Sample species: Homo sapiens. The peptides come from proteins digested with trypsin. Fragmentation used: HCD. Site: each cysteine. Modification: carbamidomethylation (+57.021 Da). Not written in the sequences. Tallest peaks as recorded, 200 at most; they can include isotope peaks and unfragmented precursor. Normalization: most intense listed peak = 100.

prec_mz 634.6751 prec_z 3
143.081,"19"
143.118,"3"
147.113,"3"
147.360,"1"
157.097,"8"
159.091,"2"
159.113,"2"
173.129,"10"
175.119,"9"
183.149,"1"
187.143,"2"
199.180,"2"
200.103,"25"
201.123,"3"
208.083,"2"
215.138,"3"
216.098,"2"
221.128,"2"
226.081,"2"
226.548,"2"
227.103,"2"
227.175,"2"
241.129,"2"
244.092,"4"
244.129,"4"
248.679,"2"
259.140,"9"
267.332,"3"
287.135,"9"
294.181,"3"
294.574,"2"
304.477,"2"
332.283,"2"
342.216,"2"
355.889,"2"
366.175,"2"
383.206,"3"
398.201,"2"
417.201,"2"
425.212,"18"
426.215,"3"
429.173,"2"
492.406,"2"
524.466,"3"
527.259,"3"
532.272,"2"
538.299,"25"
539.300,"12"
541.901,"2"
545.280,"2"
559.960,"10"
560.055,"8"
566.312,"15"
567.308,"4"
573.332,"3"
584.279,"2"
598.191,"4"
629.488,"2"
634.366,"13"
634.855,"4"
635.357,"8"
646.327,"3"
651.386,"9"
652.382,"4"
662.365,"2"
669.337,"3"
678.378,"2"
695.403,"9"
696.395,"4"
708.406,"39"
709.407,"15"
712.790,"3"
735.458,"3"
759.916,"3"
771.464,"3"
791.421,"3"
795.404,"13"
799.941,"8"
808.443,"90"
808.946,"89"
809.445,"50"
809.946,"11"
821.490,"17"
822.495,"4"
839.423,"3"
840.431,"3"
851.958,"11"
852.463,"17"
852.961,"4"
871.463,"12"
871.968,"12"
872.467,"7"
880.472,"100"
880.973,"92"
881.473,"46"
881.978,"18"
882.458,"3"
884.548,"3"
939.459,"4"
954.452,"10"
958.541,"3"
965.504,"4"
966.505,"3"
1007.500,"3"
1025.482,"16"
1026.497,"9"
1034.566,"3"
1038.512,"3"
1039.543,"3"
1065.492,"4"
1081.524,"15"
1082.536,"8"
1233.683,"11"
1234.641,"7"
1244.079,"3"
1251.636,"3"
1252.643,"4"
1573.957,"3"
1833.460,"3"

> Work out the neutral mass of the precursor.
(m/z − 1.00728) × 3 = 1901.003 Da.

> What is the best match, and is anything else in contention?
(carb)-VGSPERPLSDLGLISYR (firm)

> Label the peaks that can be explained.
y16²⁺ 880.47; y16²⁺ isotope 880.97; y14²⁺ 808.44; y14²⁺ isotope 808.95; y14²⁺ 2nd isotope 809.45; y16²⁺ 2nd isotope 881.47; y6 708.41; b2 200.10; y4 538.30; b1 143.08; y3 425.21; y16²⁺ 3rd isotope 881.98; y15²⁺ isotope 852.46; y7 821.49; y6 isotope 709.41; b10 1081.52; y16-H2O²⁺ 871.46; y14³⁺ 539.30; y16-H2O²⁺ isotope 871.97; y14²⁺ 3rd isotope 809.95; y11 1233.68; y15²⁺ 851.96; int LS-CO 173.13; y1 175.12; a3 259.14; y5 651.39; b3 287.14; y12²⁺ 695.40; b10 isotope 1082.54; y14-NH3²⁺ 799.94; y16-H2O²⁺ 2nd isotope 872.47; y7 isotope 822.50; b12 isotope 1252.64; y15²⁺ 2nd isotope 852.96; int PER 383.21; b12 1251.64; int LS 201.12; y3 isotope 426.22; y13²⁺ 759.92; b6 669.34; int PE 227.10; int LI-CO 199.18; b4-H2O 366.18; int LI 227.18